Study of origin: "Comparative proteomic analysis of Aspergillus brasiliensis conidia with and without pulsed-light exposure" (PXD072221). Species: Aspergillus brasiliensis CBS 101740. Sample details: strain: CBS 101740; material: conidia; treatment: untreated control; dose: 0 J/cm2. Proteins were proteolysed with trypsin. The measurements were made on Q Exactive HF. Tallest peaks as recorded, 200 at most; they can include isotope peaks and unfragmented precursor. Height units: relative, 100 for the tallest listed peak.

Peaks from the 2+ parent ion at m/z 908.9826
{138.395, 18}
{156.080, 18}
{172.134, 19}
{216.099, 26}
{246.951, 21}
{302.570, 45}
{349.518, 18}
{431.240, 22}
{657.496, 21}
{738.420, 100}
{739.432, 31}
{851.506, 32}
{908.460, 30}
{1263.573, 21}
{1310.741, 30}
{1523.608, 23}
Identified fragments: 431.240 y3 +QQR; 738.420 y6 +PPL; 851.506 y7 +L; 1310.741 y12; 216.099 b2 +SQ
Putative peptide: SQYQTGSTILPPLQQR, probability 0.90
PTMs: none; Molecular formula: C79H129N23O26; Matched intensity: 44%; Bond coverage: 5 of 15; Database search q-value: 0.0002; Protein's organism: Aspergillus brasiliensis; Precursor neutral mass: 1815.951 Da; Residues the ladder does not order: S1-Q2, Y3-Q4, T5-I9, P11-L13, Q14-R16